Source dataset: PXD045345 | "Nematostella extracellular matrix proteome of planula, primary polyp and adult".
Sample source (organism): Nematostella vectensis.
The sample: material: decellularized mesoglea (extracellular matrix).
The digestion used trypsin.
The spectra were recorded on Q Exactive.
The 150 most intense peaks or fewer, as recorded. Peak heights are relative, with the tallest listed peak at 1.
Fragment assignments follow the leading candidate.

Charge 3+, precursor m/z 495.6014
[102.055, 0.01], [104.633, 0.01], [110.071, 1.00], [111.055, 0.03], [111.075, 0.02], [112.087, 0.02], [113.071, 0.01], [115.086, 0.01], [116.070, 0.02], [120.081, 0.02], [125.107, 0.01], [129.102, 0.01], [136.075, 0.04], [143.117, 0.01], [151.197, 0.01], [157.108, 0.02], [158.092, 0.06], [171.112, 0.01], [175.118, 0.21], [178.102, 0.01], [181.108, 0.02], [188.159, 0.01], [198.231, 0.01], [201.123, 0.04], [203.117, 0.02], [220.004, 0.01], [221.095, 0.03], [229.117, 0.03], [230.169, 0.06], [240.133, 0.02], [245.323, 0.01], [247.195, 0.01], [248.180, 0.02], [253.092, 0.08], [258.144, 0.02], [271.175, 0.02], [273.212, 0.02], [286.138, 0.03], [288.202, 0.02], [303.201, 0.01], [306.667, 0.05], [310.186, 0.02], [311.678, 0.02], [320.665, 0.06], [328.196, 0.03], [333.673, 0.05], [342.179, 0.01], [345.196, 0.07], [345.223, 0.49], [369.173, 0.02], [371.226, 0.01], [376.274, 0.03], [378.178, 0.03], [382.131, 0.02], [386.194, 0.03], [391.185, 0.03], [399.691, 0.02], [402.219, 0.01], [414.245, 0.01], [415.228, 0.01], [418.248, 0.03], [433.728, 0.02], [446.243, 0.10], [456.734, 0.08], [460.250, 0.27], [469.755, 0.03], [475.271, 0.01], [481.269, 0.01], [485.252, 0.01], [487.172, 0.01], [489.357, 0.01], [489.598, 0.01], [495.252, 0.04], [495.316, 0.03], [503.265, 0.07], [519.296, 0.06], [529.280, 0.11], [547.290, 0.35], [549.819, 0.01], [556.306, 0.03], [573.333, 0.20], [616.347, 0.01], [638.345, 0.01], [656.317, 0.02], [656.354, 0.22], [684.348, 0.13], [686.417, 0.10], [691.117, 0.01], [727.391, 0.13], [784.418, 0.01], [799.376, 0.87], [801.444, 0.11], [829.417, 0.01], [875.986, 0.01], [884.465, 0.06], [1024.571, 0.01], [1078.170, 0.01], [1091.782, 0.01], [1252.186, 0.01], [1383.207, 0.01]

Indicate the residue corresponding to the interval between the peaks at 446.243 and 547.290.
The gap comes to 101.047. The residue that fits is threonine (T), residue mass 101.048.

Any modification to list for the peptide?
Yes, it is modified: a TMT 6/10/11-plex tag on the N-terminus.

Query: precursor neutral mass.
Neutral mass: 1483.782 Da; formula: (m/z − 1.00728) × 3.

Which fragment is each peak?
175.118	y1 +R
288.202	y2 +L
345.223	y3 +G
460.250	y4 +D
573.333	y5 +L
686.417	y6 +L
801.444	y7 +D
469.755	y8++ +H
345.196	b1 +(+229.16)-D
446.243	b2 +T
547.290	b3 +T
684.348	b4 +H
799.376	b5 +D
456.734	b6++ +L
157.108	y1-H2O
158.092	y1-NH3
271.175	y2-NH3
328.196	y3-NH3
556.306	y5-NH3
784.418	y7-NH3
529.280	b3-H2O
333.673	b4-H2O++
391.185	b5-H2O++
418.248	a2
519.296	a3
656.354	a4
489.598	p-H2O+++
143.117	int GL-CO
171.112	int GL
201.123	int DL-CO
229.117	int DL
253.092	int HD
286.138	int LDG
110.071	H immonium
112.087	R-NH3 immonium
230.169	whole tag
111.075	H immonium M+1

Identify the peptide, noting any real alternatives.
(+229.16)-DTTHDLLDGLR
Assignment confidence: 0.99